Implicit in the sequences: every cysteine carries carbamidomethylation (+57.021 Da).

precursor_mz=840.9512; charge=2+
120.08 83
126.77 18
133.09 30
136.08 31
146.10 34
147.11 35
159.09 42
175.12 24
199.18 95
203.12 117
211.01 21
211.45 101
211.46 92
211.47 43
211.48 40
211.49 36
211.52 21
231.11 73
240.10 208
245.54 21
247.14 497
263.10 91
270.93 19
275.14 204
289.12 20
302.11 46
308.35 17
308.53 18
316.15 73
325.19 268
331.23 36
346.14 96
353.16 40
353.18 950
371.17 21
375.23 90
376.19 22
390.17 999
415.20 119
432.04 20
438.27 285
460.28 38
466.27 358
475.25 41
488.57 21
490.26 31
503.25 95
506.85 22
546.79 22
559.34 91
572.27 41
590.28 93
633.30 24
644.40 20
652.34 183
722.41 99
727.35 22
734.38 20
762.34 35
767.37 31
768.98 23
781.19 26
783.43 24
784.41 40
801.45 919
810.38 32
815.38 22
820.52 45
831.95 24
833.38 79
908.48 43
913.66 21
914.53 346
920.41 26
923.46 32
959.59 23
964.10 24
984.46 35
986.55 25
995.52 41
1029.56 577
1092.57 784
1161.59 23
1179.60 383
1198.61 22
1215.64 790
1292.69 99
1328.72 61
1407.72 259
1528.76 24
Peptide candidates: {"[Gln->pyro-Glu]-QQLIWDLPTLDSLR": "99%"}
PTMs: cyclisation to pyroglutamate on the N-terminus
Precursor error: -0.3 ppm
From protein: ABC transporter (slr1901, P73329)
Residues: 103-116
Observed mass: 1679.888 Da
Order taken from the database: Q1-Q2, P8-L10, S12-L13
Fragment matches: 175.12 (y1), 375.23 (y3), 490.26 (y4), 801.45 (y7), 914.53 (y8), 1029.56 (y9), 1215.64 (y10), 1328.72 (y11), 240.10 (b2), 353.18 (b3), 466.27 (b4), 652.34 (b5), 767.37 (b6), 783.43 (y7-H2O), 784.41 (y7-NH3), 1198.61 (y10-NH3), 325.19 (a3), 438.27 (a4), 831.95 (precursor-H2O^2), 302.11 (internal-WD), 316.15 (internal-LDS), 415.20 (internal-IWD), 159.09 (Imm-W)

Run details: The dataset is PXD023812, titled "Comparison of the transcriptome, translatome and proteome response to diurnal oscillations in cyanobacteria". Sample from Synechocystis sp. PCC 6803 substr. GT-I. Protein digestion was performed with trypsin. Instrument: Q Exactive HF, HCD.